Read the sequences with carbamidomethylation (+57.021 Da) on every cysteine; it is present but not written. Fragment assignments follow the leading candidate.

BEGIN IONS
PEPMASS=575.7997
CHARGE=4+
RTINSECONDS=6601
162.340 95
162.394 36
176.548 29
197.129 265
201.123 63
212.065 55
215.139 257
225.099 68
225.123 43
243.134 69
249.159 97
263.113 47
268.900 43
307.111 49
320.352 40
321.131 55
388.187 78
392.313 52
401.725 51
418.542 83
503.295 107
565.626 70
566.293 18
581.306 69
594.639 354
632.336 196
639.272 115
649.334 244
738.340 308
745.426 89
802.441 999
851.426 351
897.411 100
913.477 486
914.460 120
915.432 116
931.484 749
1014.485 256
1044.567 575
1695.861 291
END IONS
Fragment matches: 503.30 y4, 632.34 y5 +E, 745.43 y6 +L, 802.44 y7 +G, 401.73 y7^2, 931.48 y8 +E, 1044.57 y9 +I, 565.63 y15^3, 594.64 y16^3 +S, 243.13 b2 +EL, 913.48 y8-H2O, 914.46 y8-NH3, 225.12 b2-H2O, 388.19 b3-H2O, 897.41 b8-H2O, 215.14 a2, 201.12 int(LS), 225.10 int(SH)
Assignment: ELYLSHN[Deamidated]GIEVIEGLENNKK (90%)
Formula: C101H162N26O35
Monoisotopic mass: 2299.1696 Da
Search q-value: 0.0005
Measured neutral mass: 2299.170 Da
Residues the ladder does not order: E1-L2, Y3-L4, H6-V11, N17-K20

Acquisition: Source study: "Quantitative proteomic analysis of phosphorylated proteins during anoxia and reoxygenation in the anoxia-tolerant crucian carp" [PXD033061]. Sample species: Carassius carassius. Brain tissue lysed, acetone-precipitated, reduced, alkylated and trypsin-digested; phosphopeptides enriched on TiO2; nano-LC C18 50 cm, 180 min gradient; Q Exactive data-dependent top-10 HCD, label-free quantitation. Recorded for this sample: material: brain; extract: phosphopeptides (TiO2 enrichment). The enzyme used for digestion was trypsin. Spectrometer: Q Exactive.